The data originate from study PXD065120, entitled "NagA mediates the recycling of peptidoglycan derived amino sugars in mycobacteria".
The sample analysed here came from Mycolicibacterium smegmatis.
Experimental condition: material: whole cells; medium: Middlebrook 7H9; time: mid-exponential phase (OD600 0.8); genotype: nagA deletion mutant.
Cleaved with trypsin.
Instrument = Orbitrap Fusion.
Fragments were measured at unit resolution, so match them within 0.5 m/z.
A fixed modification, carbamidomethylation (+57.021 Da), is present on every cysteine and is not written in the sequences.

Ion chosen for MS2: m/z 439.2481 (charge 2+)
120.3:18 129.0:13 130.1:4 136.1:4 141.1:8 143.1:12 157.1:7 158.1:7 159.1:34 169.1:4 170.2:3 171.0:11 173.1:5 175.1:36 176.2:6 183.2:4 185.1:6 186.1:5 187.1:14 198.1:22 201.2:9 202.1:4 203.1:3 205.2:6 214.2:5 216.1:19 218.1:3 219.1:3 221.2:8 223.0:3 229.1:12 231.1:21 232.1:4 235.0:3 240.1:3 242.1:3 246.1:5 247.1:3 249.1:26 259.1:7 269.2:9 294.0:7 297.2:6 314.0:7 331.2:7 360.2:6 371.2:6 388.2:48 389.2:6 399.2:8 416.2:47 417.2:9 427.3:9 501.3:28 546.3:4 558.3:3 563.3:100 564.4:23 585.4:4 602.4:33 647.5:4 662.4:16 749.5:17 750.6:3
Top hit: GASVFGIAR
Estimated probability: 0.99
Formula: C39H64N12O11; Mass error: -0.1 ppm; Matched intensity: 49%; Backbone bonds with an ion: 6 of 8; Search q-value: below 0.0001; Protein match: Short-chain dehydrogenase/reductase SDR (MSMEI_4257, I7FPS4); Location: 30-38; Organism: Mycolicibacterium smegmatis; Precursor neutral mass: 876.482 Da; Order not shown by the fragments: G1-A2, G6-I7
Marked peaks:
563.3 → y5
416.2 → y4
175.1 → y1
501.3 → b6-H2O
564.4 → y5 13C
198.1 → b3-H2O
216.1 → b3
749.5 → y7
662.4 → y6
129.0 → b2
229.1 → y2-NH3
417.2 → y4 13C
399.2 → y4-NH3
158.1 → y1-NH3
157.1 → y1-H2O
297.2 → b4-H2O
246.1 → y2
546.3 → y5-NH3
750.6 → y7 13C